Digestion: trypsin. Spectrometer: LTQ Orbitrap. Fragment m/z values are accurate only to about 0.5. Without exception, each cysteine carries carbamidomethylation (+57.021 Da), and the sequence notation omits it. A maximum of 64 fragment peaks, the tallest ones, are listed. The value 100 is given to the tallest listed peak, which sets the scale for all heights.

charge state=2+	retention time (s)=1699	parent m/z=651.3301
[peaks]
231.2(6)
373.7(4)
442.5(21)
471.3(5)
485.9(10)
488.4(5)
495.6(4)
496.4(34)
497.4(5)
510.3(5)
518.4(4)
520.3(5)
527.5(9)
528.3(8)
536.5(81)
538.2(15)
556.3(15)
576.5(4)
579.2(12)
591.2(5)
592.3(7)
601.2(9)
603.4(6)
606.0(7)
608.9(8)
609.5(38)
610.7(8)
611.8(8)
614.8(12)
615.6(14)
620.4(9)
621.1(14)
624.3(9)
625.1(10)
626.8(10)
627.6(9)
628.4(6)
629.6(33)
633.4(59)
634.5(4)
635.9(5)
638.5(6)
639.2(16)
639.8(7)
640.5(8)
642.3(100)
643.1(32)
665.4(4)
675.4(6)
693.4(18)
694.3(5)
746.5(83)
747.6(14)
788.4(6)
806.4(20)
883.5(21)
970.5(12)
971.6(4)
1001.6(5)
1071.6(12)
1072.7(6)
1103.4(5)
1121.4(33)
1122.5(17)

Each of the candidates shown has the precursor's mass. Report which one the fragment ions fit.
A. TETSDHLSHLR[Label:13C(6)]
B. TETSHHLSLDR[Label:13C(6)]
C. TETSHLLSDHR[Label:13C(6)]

(B)
Matched b and y ions: 10 for A, 16 for B and 14 for C.

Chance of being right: 0.99
Ion assignments:
prec-H2O++: 642.3
y6: 746.5
y9++: 536.5
y5: 609.5
y4: 496.4
b10: 1121.4
y7++: 442.5
y7: 883.5
b7: 806.4
b6: 693.4
b10 13C: 1122.5
b5: 556.3
b5-H2O: 538.2
y6 13C: 747.6
y9: 1071.6
y8: 970.5
y8++: 485.9
y10++: 601.2
y9-H2O++: 527.5
y5 13C: 610.7
y9 13C: 1072.7
b7-H2O: 788.4
b6-H2O: 675.4
b2: 231.2
y4 13C: 497.4
b6 13C: 694.3
y6++: 373.7
a6: 665.4
y8 13C: 971.6